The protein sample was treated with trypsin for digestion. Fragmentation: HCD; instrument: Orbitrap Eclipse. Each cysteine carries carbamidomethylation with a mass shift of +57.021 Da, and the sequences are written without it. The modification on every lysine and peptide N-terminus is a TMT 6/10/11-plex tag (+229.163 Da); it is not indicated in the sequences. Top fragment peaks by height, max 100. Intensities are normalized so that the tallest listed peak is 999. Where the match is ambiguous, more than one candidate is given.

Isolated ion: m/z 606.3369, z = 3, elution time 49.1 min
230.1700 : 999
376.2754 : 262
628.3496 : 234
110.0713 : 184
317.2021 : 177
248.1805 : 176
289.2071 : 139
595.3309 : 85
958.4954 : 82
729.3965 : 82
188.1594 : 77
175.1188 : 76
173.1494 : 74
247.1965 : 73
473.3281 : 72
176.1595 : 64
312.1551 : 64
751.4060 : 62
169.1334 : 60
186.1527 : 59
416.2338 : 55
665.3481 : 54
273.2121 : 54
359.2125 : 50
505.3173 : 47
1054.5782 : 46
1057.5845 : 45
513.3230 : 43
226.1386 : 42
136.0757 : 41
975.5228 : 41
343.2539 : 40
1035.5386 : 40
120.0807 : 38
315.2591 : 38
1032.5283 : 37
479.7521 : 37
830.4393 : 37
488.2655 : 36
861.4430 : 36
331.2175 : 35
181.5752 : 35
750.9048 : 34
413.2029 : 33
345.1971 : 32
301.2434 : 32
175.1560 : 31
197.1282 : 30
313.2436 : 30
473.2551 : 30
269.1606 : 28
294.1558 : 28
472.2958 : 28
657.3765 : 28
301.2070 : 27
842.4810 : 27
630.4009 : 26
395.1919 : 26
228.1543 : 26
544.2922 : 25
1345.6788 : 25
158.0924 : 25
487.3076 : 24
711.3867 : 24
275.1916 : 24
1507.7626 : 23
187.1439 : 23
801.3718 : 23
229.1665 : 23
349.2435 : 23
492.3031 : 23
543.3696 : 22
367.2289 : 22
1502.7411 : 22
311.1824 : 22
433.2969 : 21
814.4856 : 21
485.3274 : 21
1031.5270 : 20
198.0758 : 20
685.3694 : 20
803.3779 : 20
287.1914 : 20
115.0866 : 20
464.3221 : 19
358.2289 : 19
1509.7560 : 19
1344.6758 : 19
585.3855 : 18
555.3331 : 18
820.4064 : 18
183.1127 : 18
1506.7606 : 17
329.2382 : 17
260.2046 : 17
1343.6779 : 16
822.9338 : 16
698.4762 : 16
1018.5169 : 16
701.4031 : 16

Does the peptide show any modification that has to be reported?
No, none to report.

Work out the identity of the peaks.
tag ion = 230.1700, y1 = 376.2754, b4 = 628.3496, b1 = 317.2021, a1 = 289.2071, y8²⁺ = 595.3309, y6-NH3 = 958.4954, b5 = 729.3965, PVD internal = 312.1551, y11²⁺+i = 751.4060, y3 = 665.3481, y2 = 505.3173, b3 = 513.3230, y6 = 975.5228, y6-NH3²⁺ = 479.7521, y6²⁺ = 488.2655, y5-NH3 = 861.4430, y11²⁺ = 750.9048, PVDT internal = 413.2029, b6 = 842.4810, y2-H2O = 487.3076, b5-H2O = 711.3867, PGR internal = 311.1824, a6 = 814.4856, a3 = 485.3274, a5 = 701.4031

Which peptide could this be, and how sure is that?
SPVDTLPGRCEK
How sure: confident, 99%
Could also be: none close

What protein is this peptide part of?
Storkhead-box protein 2 (Stox2, Q499E5), residues 730 to 741.

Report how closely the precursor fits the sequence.
-1.6 ppm, based on a calculated m/z of 606.3379.